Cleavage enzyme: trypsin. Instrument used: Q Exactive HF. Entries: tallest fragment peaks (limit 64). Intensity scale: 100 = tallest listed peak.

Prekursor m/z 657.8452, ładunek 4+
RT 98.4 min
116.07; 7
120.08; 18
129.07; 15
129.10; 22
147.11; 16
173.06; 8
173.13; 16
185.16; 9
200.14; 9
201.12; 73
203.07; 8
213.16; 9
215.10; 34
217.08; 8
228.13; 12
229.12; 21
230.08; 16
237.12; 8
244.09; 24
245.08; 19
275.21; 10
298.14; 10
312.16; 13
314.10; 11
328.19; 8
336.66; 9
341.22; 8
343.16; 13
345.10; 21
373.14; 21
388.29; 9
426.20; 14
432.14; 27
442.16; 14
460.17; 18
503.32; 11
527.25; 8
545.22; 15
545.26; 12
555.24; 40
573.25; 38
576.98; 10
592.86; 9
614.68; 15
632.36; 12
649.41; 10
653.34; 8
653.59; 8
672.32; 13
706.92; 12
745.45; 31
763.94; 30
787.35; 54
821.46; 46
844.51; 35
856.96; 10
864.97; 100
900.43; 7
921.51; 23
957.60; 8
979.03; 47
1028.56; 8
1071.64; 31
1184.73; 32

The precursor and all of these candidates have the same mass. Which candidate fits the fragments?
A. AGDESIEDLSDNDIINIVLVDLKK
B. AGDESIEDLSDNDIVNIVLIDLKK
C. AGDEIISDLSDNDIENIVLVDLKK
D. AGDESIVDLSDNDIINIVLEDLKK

Option: D; peptide: AGDESIVDLSDNDIINIVLEDLKK. Matching b and y ions: 10 for A, 10 for B, 7 for C and 29 for D.

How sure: secure
Matched peaks: b2 129.07, y1-H2O 129.10, y1 147.11, GD internal 173.06, SI-CO internal 173.13, IV-CO internal 185.16, IN-CO internal 200.14, SI internal 201.12, SD internal 203.07, IV internal 213.16, VD internal 215.10, ES internal 217.08, IN internal 228.13, DL internal 229.12, DN internal 230.08, b3 244.09, DE internal 245.08, y2 275.21, IVD internal 328.19, IIN internal 341.22, NDI internal 343.16, DND internal 345.10, b4 373.14, y3 388.29, SDND internal 432.14, b5-H2O 442.16, b5 460.17, y4 503.32, a6 545.26, b6-H2O 555.24, b6 573.25, y15³⁺ 576.98, y10²⁺ 592.86, y16³⁺ 614.68, y5 632.36, y11²⁺ 649.41, prec-H2O⁴⁺ 653.34, prec-NH3⁴⁺ 653.59, b7 672.32, y12²⁺ 706.92, y6 745.45, y13²⁺ 763.94, b8 787.35, y14²⁺ 821.46, y7 844.51, y15²⁺ 864.97, b9 900.43, y16²⁺ 921.51, y8 957.60, y17²⁺ 979.03, y18²⁺ 1028.56, y9 1071.64, y10 1184.73